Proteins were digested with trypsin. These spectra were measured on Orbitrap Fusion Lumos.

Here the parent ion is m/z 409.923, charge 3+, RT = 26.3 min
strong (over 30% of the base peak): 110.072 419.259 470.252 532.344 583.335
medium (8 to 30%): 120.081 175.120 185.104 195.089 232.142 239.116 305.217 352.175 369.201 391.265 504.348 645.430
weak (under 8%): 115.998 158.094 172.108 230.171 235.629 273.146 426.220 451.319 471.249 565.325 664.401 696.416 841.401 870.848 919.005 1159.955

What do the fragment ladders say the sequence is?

The neutral mass calculated from the precursor m/z 409.923 and charge 3+ is 1226.747 Da.

For the y series, read from the C-terminus and start from water plus a proton (19.018):
y1 175.120: +156.102 = R
y2 232.142: +57.022 = G
y3 369.201: +137.059 = H
y4 470.252: +101.051 = T
y5 583.335: +113.083 = L/I
y6 696.416: +113.081 = L/I
MH+ - last y ion: 531.34 = a mass that would fit A + R, or L/I + N, or Q + V, after taking off the terminal +304.21

Starting from a proton (1.007), the b series reads from the N-terminus:
b1 419.259: +418.252 = N with the terminal +304.21
b2 532.344: +113.085 = L/I
b3 645.430: +113.086 = L/I

Peptide matched to the spectrum: [TMTpro]-NILLTHGR, computed mass 1226.742 Da. Telling L from I takes more than these masses.

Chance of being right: 0.99
Peak labels: 175.120 = y(1), 232.142 = y(2), 369.201 = y(3), 185.104 = y(3)^2+, 470.252 = y(4), 235.629 = y(4)^2+, 583.335 = y(5), 696.416 = y(6), 419.259 = b(1), 532.344 = b(2), 645.430 = b(3), 158.094 = y(1)-NH3, 352.175 = y(3)-NH3, 565.325 = y(5)-H2O, 391.265 = a(1), 504.348 = a(2), 195.089 = int(HG), 239.116 = int(TH), 110.072 = immonium H, 305.217 = cleaved tag